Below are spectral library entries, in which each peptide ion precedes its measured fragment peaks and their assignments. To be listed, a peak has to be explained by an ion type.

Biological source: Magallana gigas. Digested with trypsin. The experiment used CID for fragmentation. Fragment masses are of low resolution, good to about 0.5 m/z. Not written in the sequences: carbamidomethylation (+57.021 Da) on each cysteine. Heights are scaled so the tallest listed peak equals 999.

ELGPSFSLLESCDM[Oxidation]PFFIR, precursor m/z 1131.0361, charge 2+
435.3 116 y3
466.2 106 b5-H2O
613.3 165 b6-H2O
679.4 769 y5
680.4 264 y5+i
700.4 104 b7-H2O
813.4 104 b8-H2O
826.4 327 y6
827.5 162 y6+i
831.5 180 b8
926.4 260 b9-H2O
927.5 128 b9-H2O+i
941.5 192 y7
942.5 124 y7+i
944.5 124 b9
981.7 340 y16²⁺
1010.1 750 y17²⁺
1055.5 193 b10-H2O
1056.5 91 b10-H2O+i
1073.6 200 b10
1074.5 166 b10+i
1101.4 269 y8
1102.4 151 y8+i
1188.5 999 y9
1189.5 523 y9+i
1317.5 670 y10
1318.5 353 y10+i
1430.5 506 y11
1431.6 385 y11+i
1435.5 105 b13
1543.6 249 y12
1544.7 130 y12+i
1564.7 115 b14-H2O
1582.6 203 b14
1583.7 126 b14+i
1630.7 301 y13
1631.7 277 y13+i
1826.8 106 b16
How sure: 99%

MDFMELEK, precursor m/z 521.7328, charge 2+
219.1 72 a2
247.1 281 b2
389.4 72 y3
394.2 138 b3
500.4 186 y4-H2O
512.9 581 precursor-H2O²⁺
649.2 329 y5
650.2 71 y5+i
796.4 999 y6
797.4 203 y6+i
911.4 539 y7
912.4 117 y7+i
How sure: 95%

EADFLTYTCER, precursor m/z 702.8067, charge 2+
445.3 183 b4-H2O
464.3 212 y3
565.3 474 y4
566.3 132 y4+i
576.3 351 b5
659.4 290 b6-H2O
660.5 109 b6-H2O+i
677.4 230 b6
678.4 78 b6+i
693.7 680 precursor-H2O²⁺
728.4 626 y5
729.4 233 y5+i
822.4 113 b7-H2O
823.6 68 b7-H2O+i
829.4 999 y6
830.4 447 y6+i
840.4 107 b7
923.5 82 b8-H2O
941.3 61 b8
942.4 393 y7
943.4 190 y7+i
1089.5 81 y8
How sure: 99%

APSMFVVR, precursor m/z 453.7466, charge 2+
169.1 107 b2
326.4 54 y5²⁺
359.2 74 a4
373.3 115 y3
387.2 78 b4
418.4 999 y7²⁺
445.0 648 precursor-H2O²⁺
520.4 428 y4
521.4 101 y4+i
534.3 73 b5
651.4 134 y5
720.4 149 y6-H2O
738.4 470 y6
739.5 162 y6+i
How sure: 99%